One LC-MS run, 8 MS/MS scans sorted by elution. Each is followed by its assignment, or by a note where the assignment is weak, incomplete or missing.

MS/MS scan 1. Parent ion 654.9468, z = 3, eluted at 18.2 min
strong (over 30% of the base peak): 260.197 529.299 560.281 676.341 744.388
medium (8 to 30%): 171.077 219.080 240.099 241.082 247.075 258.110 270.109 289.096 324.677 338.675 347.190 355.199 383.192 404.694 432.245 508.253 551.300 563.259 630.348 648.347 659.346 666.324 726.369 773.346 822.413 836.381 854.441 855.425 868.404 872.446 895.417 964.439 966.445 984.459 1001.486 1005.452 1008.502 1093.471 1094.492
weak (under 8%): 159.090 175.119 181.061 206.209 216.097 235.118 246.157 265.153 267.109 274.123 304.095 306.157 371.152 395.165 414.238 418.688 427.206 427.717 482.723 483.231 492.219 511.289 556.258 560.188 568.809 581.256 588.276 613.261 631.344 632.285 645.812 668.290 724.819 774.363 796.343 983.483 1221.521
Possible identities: {"DMGNPSNNQHAMN(deam)NVYR": 0.85, "DMGNPSNNQHAMNN(deam)VYR": 0.05}
The peaks do not settle the modification site.
PTMs: deamidation on N13 | Molecular formula: C78H119N27O29S2 | Intensity explained: 11% | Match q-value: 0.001
Ion assignments, assuming the first: y1 (175.119) | a2 (219.080) | b2 (247.075) | b3 (304.095) | y4 (551.300) | y5 (666.324) | y12^2 (724.819) | y13^2 (773.346) | y7 (868.404) | y8 (1005.452)

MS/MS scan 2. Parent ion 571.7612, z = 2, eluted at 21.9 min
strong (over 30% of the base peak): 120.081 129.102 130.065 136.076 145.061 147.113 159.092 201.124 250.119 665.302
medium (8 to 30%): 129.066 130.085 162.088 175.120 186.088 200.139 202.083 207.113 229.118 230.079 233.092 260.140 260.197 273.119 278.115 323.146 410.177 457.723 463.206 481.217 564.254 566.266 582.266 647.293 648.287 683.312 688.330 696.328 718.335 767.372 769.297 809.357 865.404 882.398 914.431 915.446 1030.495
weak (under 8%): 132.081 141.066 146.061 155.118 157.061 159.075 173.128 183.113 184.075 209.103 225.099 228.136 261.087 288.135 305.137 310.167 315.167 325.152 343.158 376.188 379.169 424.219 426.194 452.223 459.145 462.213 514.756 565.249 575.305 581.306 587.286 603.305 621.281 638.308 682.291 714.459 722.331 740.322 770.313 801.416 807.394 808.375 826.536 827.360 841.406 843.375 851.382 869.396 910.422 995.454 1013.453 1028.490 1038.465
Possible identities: {"NYFDNDNIK": 0.75}
Ion assignments: F immonium (120.081) | y1-H2O (129.102) | y1-NH3 (130.085) | Y immonium (136.076) | y1 (147.113) | a2 (250.119) | y2 (260.197) | b2-NH3 (261.087) | b2 (278.115) | int(DNI) (343.158) | int(DNDN) (459.145) | y5 (603.305) | y6 (718.335) | y7 (865.404)

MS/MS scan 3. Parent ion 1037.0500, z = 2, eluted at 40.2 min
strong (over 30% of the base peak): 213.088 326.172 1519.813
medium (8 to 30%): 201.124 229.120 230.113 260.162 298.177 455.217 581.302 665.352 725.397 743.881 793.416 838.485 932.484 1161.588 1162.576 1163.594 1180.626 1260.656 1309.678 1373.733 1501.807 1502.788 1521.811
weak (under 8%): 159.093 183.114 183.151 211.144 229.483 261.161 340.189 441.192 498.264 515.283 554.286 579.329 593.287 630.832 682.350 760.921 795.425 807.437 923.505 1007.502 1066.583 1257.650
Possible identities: {"EVPDLPLENLDIHTQVLQ": 0.99}
PTMs: none | Molecular formula: C92H149N23O31 | Intensity explained: 64% | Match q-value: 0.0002
Ion assignments: int(LP-CO) (183.151) | a2 (201.124) | int(LP) (211.144) | int(PD) (213.088) | b2 (229.120) | int(TQ) (230.113) | y2 (260.162) | a3 (298.177) | b3 (326.172) | int(PLE) (340.189) | b4 (441.192) | b5 (554.286) | int(PDLPLE) (665.352) | y6 (725.397) | y7 (838.485) | b9 (1007.502) | y9 (1066.583) | y10-NH3 (1163.594) | y10 (1180.626) | y11 (1309.678) | y13-H2O (1501.807) | y13-NH3 (1502.788) | y13 (1519.813)

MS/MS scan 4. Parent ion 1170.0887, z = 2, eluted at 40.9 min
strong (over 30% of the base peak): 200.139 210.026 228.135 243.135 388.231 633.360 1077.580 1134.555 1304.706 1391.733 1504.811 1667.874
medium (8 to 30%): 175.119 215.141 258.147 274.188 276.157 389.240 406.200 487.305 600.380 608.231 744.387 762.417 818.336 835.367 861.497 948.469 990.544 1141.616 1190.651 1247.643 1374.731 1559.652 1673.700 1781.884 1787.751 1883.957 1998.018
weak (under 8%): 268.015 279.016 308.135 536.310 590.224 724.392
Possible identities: {"NINDTNYLSNLSENFIVNVR": 0.99}
PTMs: none | Molecular formula: C101H159N29O35 | Intensity explained: 56% | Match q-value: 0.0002
Ion assignments: y1 (175.119) | a2 (200.139) | b2 (228.135) | y2 (274.188) | y3 (388.231) | y4 (487.305) | y5 (600.380) | y13-NH3^2 (744.387) | b7-NH3 (818.336) | b7 (835.367) | y7 (861.497) | y8 (990.544) | y9 (1077.580) | y10 (1190.651) | y11 (1304.706) | y12 (1391.733) | y13 (1504.811) | y14 (1667.874) | y15 (1781.884) | y17 (1998.018)

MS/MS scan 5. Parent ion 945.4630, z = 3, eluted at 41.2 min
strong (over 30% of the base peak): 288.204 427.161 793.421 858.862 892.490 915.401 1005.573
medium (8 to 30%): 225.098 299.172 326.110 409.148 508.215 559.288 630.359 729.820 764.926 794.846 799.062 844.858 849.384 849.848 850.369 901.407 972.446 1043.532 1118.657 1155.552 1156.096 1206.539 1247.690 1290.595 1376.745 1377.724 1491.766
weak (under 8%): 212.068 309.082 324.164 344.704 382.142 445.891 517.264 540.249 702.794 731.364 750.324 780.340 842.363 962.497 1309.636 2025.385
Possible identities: {"N(-nh3)NNTVSHVIEDHDEEILVYLNDIR": 0.25, "NN(-nh3)NTVSHVIEDHDEEILVYLNDIR": 0.25, "NNN(-nh3)TVSHVIEDHDEEILVYLNDIR": 0.20}
The peaks do not settle the modification site.
Ion assignments, assuming the first: b2 (212.068) | int(SH) (225.098) | y2 (288.204) | b3-NH3 (309.082) | int(VSH) (324.164) | b3 (326.110) | b4-H2O (409.148) | b4 (427.161) | b5-H2O (508.215) | y5 (630.359) | b13^2 (729.820) | b7 (750.324) | y6 (793.421) | b8 (849.384) | b15-H2O^2 (849.848) | b15^2 (858.862) | y7 (892.490) | b16^2 (915.401) | y8 (1005.573) | y9 (1118.657) | b11 (1206.539) | y10 (1247.690) | y11 (1376.745) | y12 (1491.766)

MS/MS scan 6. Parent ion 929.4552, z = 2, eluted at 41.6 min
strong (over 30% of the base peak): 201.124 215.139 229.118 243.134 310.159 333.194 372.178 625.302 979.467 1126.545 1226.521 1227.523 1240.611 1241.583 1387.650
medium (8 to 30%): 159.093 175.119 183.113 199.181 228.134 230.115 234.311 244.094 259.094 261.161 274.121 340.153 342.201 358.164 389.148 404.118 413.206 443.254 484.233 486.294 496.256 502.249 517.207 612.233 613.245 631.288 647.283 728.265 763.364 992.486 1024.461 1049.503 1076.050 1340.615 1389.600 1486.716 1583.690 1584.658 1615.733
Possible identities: {"LEEVFNFK(bio)EYWK": 0.90}
PTMs: biotinylation on K8 | Molecular formula: C90H124N18O23S | Intensity explained: 52% | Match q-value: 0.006
Ion assignments: W immonium (159.093) | int(EV-CO) (201.124) | a2 (215.139) | int(EV) (229.118) | b2 (243.134) | int(EE) (259.094) | y2 (333.194) | int(EEV-H2O) (340.153) | int(EEV) (358.164) | b3 (372.178) | y3 (496.256) | int(FK(bio)) (502.249) | y4 (625.302) | int(FK(bio)E) (631.288) | int(K(bio)EY) (647.283) | b10^2 (763.364) | y5 (979.467) | y6 (1126.545) | y8 (1387.650) | y9 (1486.716) | y10 (1615.733)

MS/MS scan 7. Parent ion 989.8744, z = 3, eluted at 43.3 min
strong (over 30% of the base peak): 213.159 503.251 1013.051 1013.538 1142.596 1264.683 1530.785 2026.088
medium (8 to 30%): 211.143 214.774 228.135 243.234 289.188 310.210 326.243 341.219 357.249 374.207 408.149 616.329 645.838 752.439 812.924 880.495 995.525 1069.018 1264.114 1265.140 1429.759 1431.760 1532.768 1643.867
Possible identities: {"VLLNPLYEPNGIITSSLFDQNVHLAAK picked at isotope +1": 0.45, "VLLNPLYEPN(deam)GIITSSLFDQNVHLAAK": 0.40}
Deamidation and a 13C precursor both add about 1 Da.
Ion assignments, assuming the first: int(PL) (211.143) | b2 (213.159) | int(LN) (228.135) | y3 (289.188) | b3 (326.243) | int(LLN) (341.219) | int(PLY) (374.207) | int(PLYE) (503.251) | y7 (752.439) | y8 (880.495) | y9 (995.525) | y19^2 (1013.051) | y10 (1142.596) | y13 (1429.759) | y14 (1530.785) | y15 (1643.867)

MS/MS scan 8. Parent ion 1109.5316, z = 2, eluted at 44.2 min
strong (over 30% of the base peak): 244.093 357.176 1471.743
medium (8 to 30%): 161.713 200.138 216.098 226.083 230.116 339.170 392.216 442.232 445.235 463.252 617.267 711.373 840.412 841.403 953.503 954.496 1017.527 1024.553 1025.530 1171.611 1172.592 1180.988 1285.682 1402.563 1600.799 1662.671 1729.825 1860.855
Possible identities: {"NEIMEEGELFAIETFASTGK picked at isotope +2": 0.90}
PTMs: none | Molecular formula: C97H150N22O35S | Intensity explained: 51% | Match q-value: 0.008
Ion assignments: a2 (216.098) | b2-H2O (226.083) | b2 (244.093) | b3-H2O (339.170) | b3 (357.176) | y4 (392.216) | y5-H2O (445.235) | y5 (463.252) | b5 (617.267) | y7 (711.373) | y8 (840.412) | y9 (953.503) | y11 (1171.611)

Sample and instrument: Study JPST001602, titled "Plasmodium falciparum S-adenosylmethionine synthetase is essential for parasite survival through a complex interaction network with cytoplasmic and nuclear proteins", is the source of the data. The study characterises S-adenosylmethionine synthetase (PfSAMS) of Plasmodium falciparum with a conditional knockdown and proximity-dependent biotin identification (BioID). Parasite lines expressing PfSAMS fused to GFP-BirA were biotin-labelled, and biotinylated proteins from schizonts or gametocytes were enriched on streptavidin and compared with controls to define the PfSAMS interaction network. Experimental condition: organism: Plasmodium falciparum; strain: NF54; extract: streptavidin pull-down of biotinylated proteins; method: nanoLC-MS/MS Orbitrap Exploris 480 DDA positive mode. Protein digestion was performed with trypsin. Method used for fragmentation: HCD.